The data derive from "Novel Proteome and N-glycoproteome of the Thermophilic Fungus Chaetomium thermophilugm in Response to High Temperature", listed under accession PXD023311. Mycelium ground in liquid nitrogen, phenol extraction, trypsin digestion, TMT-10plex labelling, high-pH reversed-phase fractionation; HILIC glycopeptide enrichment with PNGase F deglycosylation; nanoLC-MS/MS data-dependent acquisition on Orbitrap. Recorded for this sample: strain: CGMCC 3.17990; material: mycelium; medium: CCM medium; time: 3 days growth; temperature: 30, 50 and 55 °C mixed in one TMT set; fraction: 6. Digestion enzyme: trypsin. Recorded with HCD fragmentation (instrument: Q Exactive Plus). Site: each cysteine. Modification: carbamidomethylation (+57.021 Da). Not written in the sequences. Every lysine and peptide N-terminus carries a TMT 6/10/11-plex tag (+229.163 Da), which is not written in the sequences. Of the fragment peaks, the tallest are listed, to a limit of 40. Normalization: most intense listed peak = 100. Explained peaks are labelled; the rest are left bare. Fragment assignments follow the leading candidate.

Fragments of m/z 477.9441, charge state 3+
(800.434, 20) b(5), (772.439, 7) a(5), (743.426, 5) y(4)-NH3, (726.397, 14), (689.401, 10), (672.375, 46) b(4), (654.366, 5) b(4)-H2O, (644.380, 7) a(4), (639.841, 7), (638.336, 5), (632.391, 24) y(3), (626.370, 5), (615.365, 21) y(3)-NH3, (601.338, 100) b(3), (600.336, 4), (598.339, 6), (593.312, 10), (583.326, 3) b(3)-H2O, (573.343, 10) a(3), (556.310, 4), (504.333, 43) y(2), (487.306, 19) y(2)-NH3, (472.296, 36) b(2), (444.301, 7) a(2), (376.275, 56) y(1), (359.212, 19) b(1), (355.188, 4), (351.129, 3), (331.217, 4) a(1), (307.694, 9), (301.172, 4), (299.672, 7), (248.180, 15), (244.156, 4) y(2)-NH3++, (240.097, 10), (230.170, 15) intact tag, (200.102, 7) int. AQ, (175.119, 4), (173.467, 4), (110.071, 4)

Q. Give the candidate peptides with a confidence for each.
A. EIEAQQQK 0.99

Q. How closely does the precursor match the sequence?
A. -2.1 ppm, based on a calculated m/z of 477.9451.

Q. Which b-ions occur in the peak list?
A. b1, b2, b3, b4 and b5.